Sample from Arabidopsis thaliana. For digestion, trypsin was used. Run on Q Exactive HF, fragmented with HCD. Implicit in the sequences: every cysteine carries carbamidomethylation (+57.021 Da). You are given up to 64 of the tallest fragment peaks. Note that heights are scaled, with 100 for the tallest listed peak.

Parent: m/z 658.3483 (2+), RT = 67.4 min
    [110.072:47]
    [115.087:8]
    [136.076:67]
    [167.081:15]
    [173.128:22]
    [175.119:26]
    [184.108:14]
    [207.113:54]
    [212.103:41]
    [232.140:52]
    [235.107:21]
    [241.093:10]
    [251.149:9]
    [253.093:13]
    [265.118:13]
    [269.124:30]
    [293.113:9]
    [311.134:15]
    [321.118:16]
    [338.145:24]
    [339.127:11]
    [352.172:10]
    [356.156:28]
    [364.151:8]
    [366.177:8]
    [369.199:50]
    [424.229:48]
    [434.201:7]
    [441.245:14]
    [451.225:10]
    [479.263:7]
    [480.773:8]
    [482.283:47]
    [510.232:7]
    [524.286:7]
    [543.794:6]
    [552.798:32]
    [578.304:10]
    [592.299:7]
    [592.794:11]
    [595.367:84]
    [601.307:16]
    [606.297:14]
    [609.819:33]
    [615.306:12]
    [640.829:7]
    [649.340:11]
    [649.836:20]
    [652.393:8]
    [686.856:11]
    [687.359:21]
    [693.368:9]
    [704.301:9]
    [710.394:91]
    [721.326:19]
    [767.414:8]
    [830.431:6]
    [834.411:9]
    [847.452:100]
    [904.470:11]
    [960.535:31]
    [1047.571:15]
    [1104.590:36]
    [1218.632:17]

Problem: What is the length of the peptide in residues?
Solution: 12 amino acid residues.

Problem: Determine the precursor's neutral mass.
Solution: With 1.00728 as the proton mass, (m/z − 1.00728) × 2 = 1314.682 Da.

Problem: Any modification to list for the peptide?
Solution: No modifications to list.

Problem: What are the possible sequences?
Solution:
#1 PNGSLHDILHGR (very strong)

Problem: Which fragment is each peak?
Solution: 847.452 = y7 | 710.394 = y6 | 595.367 = y5 | 232.140 = y2 | 369.199 = y3 | 424.229 = y7(2+) | 482.283 = y4 | 110.072 = imm H | 212.103 = b2 | 1104.590 = y10 | 609.819 = y11(2+) | 552.798 = y10(2+) | 960.535 = y8 | 269.124 = b3 | 356.156 = b4 | 175.119 = y1 | 338.145 = b4-H2O | 649.836 = precursor-NH3(2+) | 721.326 = b7 | 1218.632 = y11 | 601.307 = y11-NH3(2+) | 1047.571 = y9 | 184.108 = a2 | 606.297 = b6 | 253.093 = int HD | 649.340 = precursor-H2O(2+) | 339.127 = b4-NH3 | 578.304 = a6 | 352.172 = y3-NH3 | 451.225 = b5-H2O | 834.411 = b8 | 704.301 = b7-NH3 | 693.368 = y6-NH3 | 251.149 = int LH | 366.177 = int LHD | 480.773 = y8(2+) | 524.286 = y9(2+) | 479.263 = int LHDI | 830.431 = y7-NH3 | 543.794 = y10-H2O(2+)

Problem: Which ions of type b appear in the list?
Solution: b2, b3, b4, b6, b7 and b8.